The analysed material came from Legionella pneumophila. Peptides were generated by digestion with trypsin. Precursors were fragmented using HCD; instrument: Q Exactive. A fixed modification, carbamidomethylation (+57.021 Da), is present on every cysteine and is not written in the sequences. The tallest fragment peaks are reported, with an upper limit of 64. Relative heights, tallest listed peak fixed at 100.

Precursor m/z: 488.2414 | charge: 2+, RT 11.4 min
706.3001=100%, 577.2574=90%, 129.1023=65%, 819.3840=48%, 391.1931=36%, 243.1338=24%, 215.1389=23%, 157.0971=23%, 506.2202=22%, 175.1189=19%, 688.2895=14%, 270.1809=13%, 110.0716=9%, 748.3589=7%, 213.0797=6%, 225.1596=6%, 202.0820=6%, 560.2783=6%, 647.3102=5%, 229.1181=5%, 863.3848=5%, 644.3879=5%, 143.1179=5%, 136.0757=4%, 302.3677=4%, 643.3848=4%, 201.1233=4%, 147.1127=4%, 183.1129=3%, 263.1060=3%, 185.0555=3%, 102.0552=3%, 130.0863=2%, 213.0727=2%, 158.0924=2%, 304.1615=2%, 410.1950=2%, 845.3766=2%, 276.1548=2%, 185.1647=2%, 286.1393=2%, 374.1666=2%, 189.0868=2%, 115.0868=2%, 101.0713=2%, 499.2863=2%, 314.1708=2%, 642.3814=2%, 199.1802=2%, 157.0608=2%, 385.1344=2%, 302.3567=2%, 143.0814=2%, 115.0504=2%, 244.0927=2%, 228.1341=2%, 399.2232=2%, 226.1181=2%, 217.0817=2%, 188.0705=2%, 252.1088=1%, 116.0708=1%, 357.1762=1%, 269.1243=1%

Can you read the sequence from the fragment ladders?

Since the precursor at m/z 488.2414 has charge 2+, its neutral mass is 974.468 Da.

Series: y; read from: C-terminus; start: water plus a proton (19.018):
y1 175.1189: +156.1011 = R
y2 304.1615: +129.0426 = E
y3 391.1931: +87.0316 = S
y4 506.2202: +115.0271 = D
y5 577.2574: +71.0372 = A
y6 706.3001: +129.0427 = E
y7 819.3840: +113.0839 = L/I
Between the last y ion and the whole peptide (MH+): 156.09 = a gap consistent with R, or G + V

We read the b series from the N-terminus, starting from a proton (1.007):
b 157.0971: +156.0898 = a gap consistent with R, or G + V
b 270.1809: +113.0838 = L/I
b 399.2232: +129.0423 = E

Partial sequence: [156.0898]LEADSER. Each L may be isoleucine.

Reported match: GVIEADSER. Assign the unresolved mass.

Gap 156.0898 -> GV (156.090)
Whole peptide: calculated 974.467 Da, measured 974.468.

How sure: 0.99
Matched peaks: 706.3001: y6 | 577.2574: y5 | 129.1023: a2 | 819.3840: y7 | 391.1931: y3 | 243.1338: IE internal | 215.1389: IE-CO internal | 157.0971: b2 | 506.2202: y4 | 175.1189: y1 | 688.2895: y6-H2O | 270.1809: b3 | 102.0552: imm E | 158.0924: y1-NH3 | 304.1615: y2 | 410.1950: y7(2+) | 374.1666: y3-NH3 | 189.0868: SE-CO internal | 314.1708: IEA internal | 399.2232: b4 | 217.0817: SE internal